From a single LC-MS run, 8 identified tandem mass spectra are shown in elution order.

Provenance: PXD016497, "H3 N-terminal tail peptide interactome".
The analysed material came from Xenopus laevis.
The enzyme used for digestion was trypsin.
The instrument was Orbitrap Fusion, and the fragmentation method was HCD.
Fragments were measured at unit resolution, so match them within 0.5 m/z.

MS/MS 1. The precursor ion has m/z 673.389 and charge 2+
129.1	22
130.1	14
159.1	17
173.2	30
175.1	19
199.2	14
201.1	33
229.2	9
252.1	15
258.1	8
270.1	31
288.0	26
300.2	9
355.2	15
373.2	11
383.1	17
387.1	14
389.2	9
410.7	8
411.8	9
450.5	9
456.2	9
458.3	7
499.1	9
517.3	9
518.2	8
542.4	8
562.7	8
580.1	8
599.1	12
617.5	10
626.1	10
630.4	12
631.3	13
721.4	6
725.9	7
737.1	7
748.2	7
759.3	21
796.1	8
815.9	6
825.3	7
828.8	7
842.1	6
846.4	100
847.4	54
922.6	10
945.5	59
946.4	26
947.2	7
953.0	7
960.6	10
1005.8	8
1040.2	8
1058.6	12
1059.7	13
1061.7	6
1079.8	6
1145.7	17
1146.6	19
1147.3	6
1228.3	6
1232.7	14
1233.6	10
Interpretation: ISSLVSELQTIR - 99%
Molecular formula: C58H104N16O20 | Residues whose order the peaks leave open: S3-L4, T10-I11
Assigned peaks:
129.1	22	?
130.1	14	?
159.1	17	?
173.2	30	a2+
175.1	19	y1+
199.2	14	?
201.1	33	b2+
229.2	9	?
252.1	15	?
258.1	8	?
270.1	31	b3-H2O+ or y2-H2O+
288.0	26	b3+ or y2+
300.2	9	?
355.2	15	?
373.2	11	a4+
383.1	17	b4-H2O+
387.1	14	?
389.2	9	y3+
410.7	8	?
411.8	9	?
450.5	9	?
456.2	9	?
458.3	7	?
499.1	9	?
517.3	9	y4+
518.2	8	?
542.4	8	?
562.7	8	?
580.1	8	?
599.1	12	?
617.5	10	?
626.1	10	?
630.4	12	y5+
631.3	13	?
721.4	6	?
725.9	7	?
737.1	7	?
748.2	7	?
759.3	21	y6+
796.1	8	?
815.9	6	?
825.3	7	?
828.8	7	?
842.1	6	?
846.4	100	y7+
847.4	54	y7+ 13C
922.6	10	?
945.5	59	y8+
946.4	26	y8+ 13C
947.2	7	?
953.0	7	?
960.6	10	?
1005.8	8	?
1040.2	8	?
1058.6	12	y9+ or b10+
1059.7	13	?
1061.7	6	?
1079.8	6	?
1145.7	17	y10+
1146.6	19	?
1147.3	6	?
1228.3	6	?
1232.7	14	y11+
1233.6	10	y11+ 13C

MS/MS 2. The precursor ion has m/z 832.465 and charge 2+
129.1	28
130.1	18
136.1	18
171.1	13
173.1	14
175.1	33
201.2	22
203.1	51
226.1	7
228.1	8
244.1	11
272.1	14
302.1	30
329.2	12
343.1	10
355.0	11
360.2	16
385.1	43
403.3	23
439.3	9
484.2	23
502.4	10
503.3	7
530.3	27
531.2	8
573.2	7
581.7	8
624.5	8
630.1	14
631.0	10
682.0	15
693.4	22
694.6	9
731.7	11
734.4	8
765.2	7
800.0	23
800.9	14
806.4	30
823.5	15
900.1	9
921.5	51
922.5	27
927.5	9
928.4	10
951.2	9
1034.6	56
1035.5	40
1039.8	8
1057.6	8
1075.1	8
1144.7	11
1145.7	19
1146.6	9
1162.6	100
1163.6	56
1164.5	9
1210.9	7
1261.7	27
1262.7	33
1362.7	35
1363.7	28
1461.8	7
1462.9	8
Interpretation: MAVTVQLDLYGIGKR - 99%
Molecular formula: C74H126N20O21S | Taxon: Xenopus laevis | Residues whose order the peaks leave open: M1-A2, G11-I12, G13-R15
Assigned peaks:
129.1	28	?
130.1	18	?
136.1	18	imm(Y)
171.1	13	?
173.1	14	?
175.1	33	y1+ or a2+
201.2	22	?
203.1	51	b2+
226.1	7	?
228.1	8	?
244.1	11	?
272.1	14	?
302.1	30	b3+
329.2	12	?
343.1	10	y3-NH3+
355.0	11	?
360.2	16	y3+
385.1	43	b4-H2O+
403.3	23	b4+
439.3	9	?
484.2	23	b5-H2O+
502.4	10	?
503.3	7	?
530.3	27	y5+
531.2	8	y5+ 13C
573.2	7	?
581.7	8	y10++
624.5	8	?
630.1	14	?
631.0	10	?
682.0	15	y12++
693.4	22	y6+
694.6	9	y6+ 13C
731.7	11	?
734.4	8	?
765.2	7	?
800.0	23	?
800.9	14	?
806.4	30	y7+
823.5	15	prec-H2O++
900.1	9	?
921.5	51	y8+
922.5	27	y8+ 13C
927.5	9	?
928.4	10	?
951.2	9	?
1034.6	56	y9+
1035.5	40	y9+ 13C
1039.8	8	?
1057.6	8	?
1075.1	8	?
1144.7	11	?
1145.7	19	?
1146.6	9	?
1162.6	100	y10+
1163.6	56	y10+ 13C
1164.5	9	?
1210.9	7	?
1261.7	27	y11+
1262.7	33	?
1362.7	35	y12+
1363.7	28	y12+ 13C
1461.8	7	y13+
1462.9	8	y13+ 13C

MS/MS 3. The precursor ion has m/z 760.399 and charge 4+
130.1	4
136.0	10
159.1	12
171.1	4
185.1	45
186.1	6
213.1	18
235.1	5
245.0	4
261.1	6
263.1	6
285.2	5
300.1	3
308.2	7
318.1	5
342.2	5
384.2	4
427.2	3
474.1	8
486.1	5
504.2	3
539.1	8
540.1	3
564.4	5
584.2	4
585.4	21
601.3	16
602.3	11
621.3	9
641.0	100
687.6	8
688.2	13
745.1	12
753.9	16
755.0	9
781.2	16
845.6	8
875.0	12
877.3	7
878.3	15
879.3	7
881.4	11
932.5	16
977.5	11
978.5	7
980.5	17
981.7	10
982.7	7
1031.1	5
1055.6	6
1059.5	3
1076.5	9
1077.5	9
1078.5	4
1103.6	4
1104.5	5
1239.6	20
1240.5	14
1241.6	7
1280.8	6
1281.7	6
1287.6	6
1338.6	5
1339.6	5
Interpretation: LVEGILHAPENGWGNLVYVVNYPKDNK - 90%
Molecular formula: C140H212N36O40 | Residues whose order the peaks leave open: L1-V2, G4-A8, P9-L16, N21-Y22, K24-D25, N26-K27
Assigned peaks:
130.1	4	y1-NH3+
136.0	10	imm(Y)
159.1	12	imm(W)
171.1	4	?
185.1	45	a2+
186.1	6	?
213.1	18	b2+
235.1	5	?
245.0	4	?
261.1	6	y2+
263.1	6	?
285.2	5	?
300.1	3	?
308.2	7	?
318.1	5	?
342.2	5	b3+
384.2	4	?
427.2	3	?
474.1	8	?
486.1	5	?
504.2	3	y4+
539.1	8	?
540.1	3	?
564.4	5	?
584.2	4	y5-NH3+
585.4	21	?
601.3	16	y5+
602.3	11	?
621.3	9	?
641.0	100	?
687.6	8	?
688.2	13	?
745.1	12	?
753.9	16	?
755.0	9	?
781.2	16	?
845.6	8	?
875.0	12	?
877.3	7	?
878.3	15	y7+
879.3	7	y7+ 13C
881.4	11	?
932.5	16	?
977.5	11	y8+
978.5	7	y8+ 13C
980.5	17	?
981.7	10	?
982.7	7	?
1031.1	5	?
1055.6	6	?
1059.5	3	?
1076.5	9	y9+
1077.5	9	?
1078.5	4	?
1103.6	4	y19++
1104.5	5	?
1239.6	20	y10+
1240.5	14	y10+ 13C
1241.6	7	?
1280.8	6	?
1281.7	6	?
1287.6	6	?
1338.6	5	y11+
1339.6	5	?

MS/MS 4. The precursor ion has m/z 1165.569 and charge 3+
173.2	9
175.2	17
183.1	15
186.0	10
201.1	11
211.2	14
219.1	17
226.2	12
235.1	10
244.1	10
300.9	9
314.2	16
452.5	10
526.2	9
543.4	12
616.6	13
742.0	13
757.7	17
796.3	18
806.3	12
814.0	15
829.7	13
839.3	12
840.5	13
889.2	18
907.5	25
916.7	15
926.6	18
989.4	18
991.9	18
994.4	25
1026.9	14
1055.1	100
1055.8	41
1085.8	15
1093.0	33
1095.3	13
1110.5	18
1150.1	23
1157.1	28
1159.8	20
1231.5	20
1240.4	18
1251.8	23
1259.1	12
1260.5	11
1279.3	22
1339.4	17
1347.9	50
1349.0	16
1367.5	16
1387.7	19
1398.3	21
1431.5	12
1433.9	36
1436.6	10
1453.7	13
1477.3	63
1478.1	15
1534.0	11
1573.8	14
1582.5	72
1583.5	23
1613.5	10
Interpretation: MSLPISATHLEINRQSSELFMDSGFSPLCQR - 99%
Molecular formula: C150H240N42O48S3 | Taxon: Xenopus laevis | Residues whose order the peaks leave open: M1-S2, E11-L19, G24-Q30
Assigned peaks:
173.2	9	?
175.2	17	y1+
183.1	15	?
186.0	10	?
201.1	11	b2-H2O+
211.2	14	?
219.1	17	b2+
226.2	12	?
235.1	10	?
244.1	10	?
300.9	9	?
314.2	16	b3-H2O+
452.5	10	?
526.2	9	b10++
543.4	12	?
616.6	13	?
742.0	13	?
757.7	17	?
796.3	18	b21+++
806.3	12	?
814.0	15	?
829.7	13	?
839.3	12	?
840.5	13	?
889.2	18	?
907.5	25	y8+
916.7	15	?
926.6	18	?
989.4	18	?
991.9	18	?
994.4	25	y9+
1026.9	14	?
1055.1	100	?
1055.8	41	?
1085.8	15	?
1093.0	33	y29+++
1095.3	13	?
1110.5	18	?
1150.1	23	?
1157.1	28	?
1159.8	20	prec-H2O+++
1231.5	20	?
1240.4	18	y11+
1251.8	23	?
1259.1	12	?
1260.5	11	?
1279.3	22	y22++
1339.4	17	?
1347.9	50	y23++
1349.0	16	?
1367.5	16	?
1387.7	19	y12+
1398.3	21	y24++
1431.5	12	?
1433.9	36	y25++
1436.6	10	?
1453.7	13	?
1477.3	63	y26++
1478.1	15	?
1534.0	11	y27++
1573.8	14	?
1582.5	72	y28++
1583.5	23	?
1613.5	10	?

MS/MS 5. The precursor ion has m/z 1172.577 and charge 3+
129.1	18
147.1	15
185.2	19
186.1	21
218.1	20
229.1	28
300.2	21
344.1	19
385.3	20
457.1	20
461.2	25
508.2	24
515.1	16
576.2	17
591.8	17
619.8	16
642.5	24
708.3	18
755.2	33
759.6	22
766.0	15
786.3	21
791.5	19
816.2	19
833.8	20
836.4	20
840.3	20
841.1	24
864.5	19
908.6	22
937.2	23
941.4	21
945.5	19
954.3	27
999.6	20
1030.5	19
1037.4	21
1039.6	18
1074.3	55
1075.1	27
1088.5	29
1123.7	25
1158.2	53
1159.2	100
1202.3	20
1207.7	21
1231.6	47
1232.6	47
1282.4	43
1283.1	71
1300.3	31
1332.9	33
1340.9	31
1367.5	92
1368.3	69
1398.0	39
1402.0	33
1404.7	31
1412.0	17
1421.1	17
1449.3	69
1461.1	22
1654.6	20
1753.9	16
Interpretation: LPMDYYGITFPAPATLTGRDGGLASNPYSGDVAK - 90%
Molecular formula: C158H239N39O50S | Residues whose order the peaks leave open: L1-D4, P11-A12, P13-A24, S25-N26, P27-Y28, S29-V32
Assigned peaks:
129.1	18	y1-H2O+
147.1	15	y1+
185.2	19	?
186.1	21	?
218.1	20	y2+
229.1	28	b4++
300.2	21	y3-NH3+
344.1	19	?
385.3	20	?
457.1	20	b4+
461.2	25	?
508.2	24	?
515.1	16	?
576.2	17	y6+
591.8	17	?
619.8	16	?
642.5	24	?
708.3	18	?
755.2	33	?
759.6	22	?
766.0	15	?
786.3	21	?
791.5	19	?
816.2	19	?
833.8	20	?
836.4	20	y8+
840.3	20	b7+
841.1	24	?
864.5	19	?
908.6	22	?
937.2	23	?
941.4	21	?
945.5	19	?
954.3	27	?
999.6	20	?
1030.5	19	?
1037.4	21	y10+
1039.6	18	?
1074.3	55	y22++
1075.1	27	?
1088.5	29	?
1123.7	25	?
1158.2	53	y24++
1159.2	100	?
1202.3	20	?
1207.7	21	?
1231.6	47	y25++
1232.6	47	?
1282.4	43	y26++
1283.1	71	?
1300.3	31	?
1332.9	33	?
1340.9	31	b26++
1367.5	92	y28++
1368.3	69	?
1398.0	39	?
1402.0	33	?
1404.7	31	?
1412.0	17	?
1421.1	17	?
1449.3	69	?
1461.1	22	?
1654.6	20	?
1753.9	16	?

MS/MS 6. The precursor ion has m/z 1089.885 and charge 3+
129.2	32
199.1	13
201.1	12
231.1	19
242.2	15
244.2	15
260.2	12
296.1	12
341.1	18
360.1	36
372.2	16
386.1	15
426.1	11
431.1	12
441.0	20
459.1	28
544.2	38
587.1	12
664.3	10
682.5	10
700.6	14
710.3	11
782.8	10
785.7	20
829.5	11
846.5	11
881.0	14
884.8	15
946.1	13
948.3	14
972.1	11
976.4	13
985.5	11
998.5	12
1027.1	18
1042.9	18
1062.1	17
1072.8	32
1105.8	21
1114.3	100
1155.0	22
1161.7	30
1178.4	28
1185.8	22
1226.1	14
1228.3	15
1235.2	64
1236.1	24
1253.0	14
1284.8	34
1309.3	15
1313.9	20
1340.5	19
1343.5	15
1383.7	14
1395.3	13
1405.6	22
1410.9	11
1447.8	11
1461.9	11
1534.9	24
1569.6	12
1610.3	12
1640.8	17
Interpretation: TEEVIQVIEPDSSTVASVAHLEEITENVTK - 90%
Molecular formula: C140H231N35O54 | Residues whose order the peaks leave open: T1-E3, I5-Q6, P10-V15, A16-V18, A19-K30
Assigned peaks:
129.2	32	y1-H2O+
199.1	13	?
201.1	12	?
231.1	19	?
242.2	15	?
244.2	15	?
260.2	12	?
296.1	12	?
341.1	18	?
360.1	36	b3+
372.2	16	?
386.1	15	?
426.1	11	?
431.1	12	?
441.0	20	?
459.1	28	b4+
544.2	38	a5+
587.1	12	?
664.3	10	?
682.5	10	?
700.6	14	?
710.3	11	?
782.8	10	?
785.7	20	?
829.5	11	?
846.5	11	?
881.0	14	?
884.8	15	?
946.1	13	?
948.3	14	?
972.1	11	?
976.4	13	?
985.5	11	?
998.5	12	?
1027.1	18	?
1042.9	18	?
1062.1	17	?
1072.8	32	?
1105.8	21	?
1114.3	100	y21++
1155.0	22	?
1161.7	30	?
1178.4	28	y22++
1185.8	22	?
1226.1	14	y23-H2O++
1228.3	15	?
1235.2	64	y23++
1236.1	24	?
1253.0	14	?
1284.8	34	y24++
1309.3	15	?
1313.9	20	?
1340.5	19	?
1343.5	15	?
1383.7	14	y12+
1395.3	13	b26-H2O++
1405.6	22	y26++
1410.9	11	?
1447.8	11	?
1461.9	11	?
1534.9	24	?
1569.6	12	?
1610.3	12	?
1640.8	17	y15+

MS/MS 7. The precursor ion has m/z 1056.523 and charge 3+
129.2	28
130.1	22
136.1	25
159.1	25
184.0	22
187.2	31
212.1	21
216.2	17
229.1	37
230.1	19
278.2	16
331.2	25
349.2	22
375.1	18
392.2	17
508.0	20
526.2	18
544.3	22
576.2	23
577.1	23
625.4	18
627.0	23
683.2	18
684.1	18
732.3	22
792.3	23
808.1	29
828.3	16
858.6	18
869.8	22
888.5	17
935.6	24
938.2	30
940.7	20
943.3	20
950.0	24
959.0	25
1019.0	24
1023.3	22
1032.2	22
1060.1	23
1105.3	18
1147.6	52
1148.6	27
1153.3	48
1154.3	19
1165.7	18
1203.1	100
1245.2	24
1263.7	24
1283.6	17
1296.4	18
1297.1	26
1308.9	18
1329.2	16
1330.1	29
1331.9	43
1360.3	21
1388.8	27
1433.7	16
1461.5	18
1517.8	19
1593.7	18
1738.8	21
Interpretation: NNYNAWVFIGLAASELEQPDQAQAAYRK - 90%
Molecular formula: C142H211N39O44 | Residues whose order the peaks leave open: F8-E15, L16-Q18, P19-D20, Q21-K28
Assigned peaks:
129.2	28	y1-H2O+
130.1	22	?
136.1	25	imm(Y)
159.1	25	imm(W)
184.0	22	?
187.2	31	?
212.1	21	b2-NH3+
216.2	17	?
229.1	37	b2+
230.1	19	?
278.2	16	?
331.2	25	?
349.2	22	?
375.1	18	?
392.2	17	b3+
508.0	20	?
526.2	18	?
544.3	22	?
576.2	23	?
577.1	23	?
625.4	18	?
627.0	23	?
683.2	18	?
684.1	18	?
732.3	22	?
792.3	23	?
808.1	29	?
828.3	16	?
858.6	18	y15-H2O++ or y23-H2O+++
869.8	22	?
888.5	17	y24+++
935.6	24	y8+
938.2	30	?
940.7	20	?
943.3	20	?
950.0	24	?
959.0	25	?
1019.0	24	?
1023.3	22	?
1032.2	22	?
1060.1	23	?
1105.3	18	?
1147.6	52	y10+
1148.6	27	y10+ 13C
1153.3	48	y21++
1154.3	19	?
1165.7	18	?
1203.1	100	y22++
1245.2	24	?
1263.7	24	?
1283.6	17	?
1296.4	18	y23++
1297.1	26	?
1308.9	18	?
1329.2	16	?
1330.1	29	?
1331.9	43	y24++
1360.3	21	?
1388.8	27	y25++
1433.7	16	?
1461.5	18	y26-H2O++
1517.8	19	y13+
1593.7	18	?
1738.8	21	?

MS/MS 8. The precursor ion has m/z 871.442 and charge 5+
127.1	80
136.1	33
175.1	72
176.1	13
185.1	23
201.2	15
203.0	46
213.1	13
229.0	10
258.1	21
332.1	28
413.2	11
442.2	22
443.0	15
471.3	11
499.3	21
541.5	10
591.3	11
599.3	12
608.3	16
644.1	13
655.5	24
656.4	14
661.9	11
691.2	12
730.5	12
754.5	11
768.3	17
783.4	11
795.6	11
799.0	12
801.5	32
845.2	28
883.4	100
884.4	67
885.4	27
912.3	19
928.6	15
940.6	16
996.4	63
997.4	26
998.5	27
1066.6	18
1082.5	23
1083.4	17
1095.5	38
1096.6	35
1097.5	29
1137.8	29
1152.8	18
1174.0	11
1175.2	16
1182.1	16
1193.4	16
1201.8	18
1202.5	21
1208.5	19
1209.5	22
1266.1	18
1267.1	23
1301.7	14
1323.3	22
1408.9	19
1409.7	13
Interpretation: AMEVDERPTEQYSDIGGLDKQIQELVEAIVLPMNHKEK - 90%
Molecular formula: C188H306N50O64S2 | Residues whose order the peaks leave open: A1-M2, V4-G16, G17-L25, V26-A28, P32-K38
Assigned peaks:
127.1	80	?
136.1	33	imm(Y)
175.1	72	a2+
176.1	13	?
185.1	23	?
201.2	15	?
203.0	46	b2+
213.1	13	?
229.0	10	?
258.1	21	y2-H2O+
332.1	28	b3+
413.2	11	b4-H2O+
442.2	22	y7++
443.0	15	?
471.3	11	?
499.3	21	?
541.5	10	?
591.3	11	?
599.3	12	?
608.3	16	?
644.1	13	?
655.5	24	?
656.4	14	?
661.9	11	?
691.2	12	?
730.5	12	?
754.5	11	y13++
768.3	17	?
783.4	11	?
795.6	11	?
799.0	12	?
801.5	32	?
845.2	28	?
883.4	100	y7+
884.4	67	y7+ 13C
885.4	27	?
912.3	19	?
928.6	15	?
940.6	16	?
996.4	63	y8+
997.4	26	y8+ 13C
998.5	27	?
1066.6	18	?
1082.5	23	?
1083.4	17	?
1095.5	38	y9+
1096.6	35	?
1097.5	29	?
1137.8	29	?
1152.8	18	?
1174.0	11	?
1175.2	16	?
1182.1	16	b21++ or y20++
1193.4	16	?
1201.8	18	?
1202.5	21	?
1208.5	19	y10+
1209.5	22	?
1266.1	18	?
1267.1	23	y22++
1301.7	14	?
1323.3	22	?
1408.9	19	?
1409.7	13	?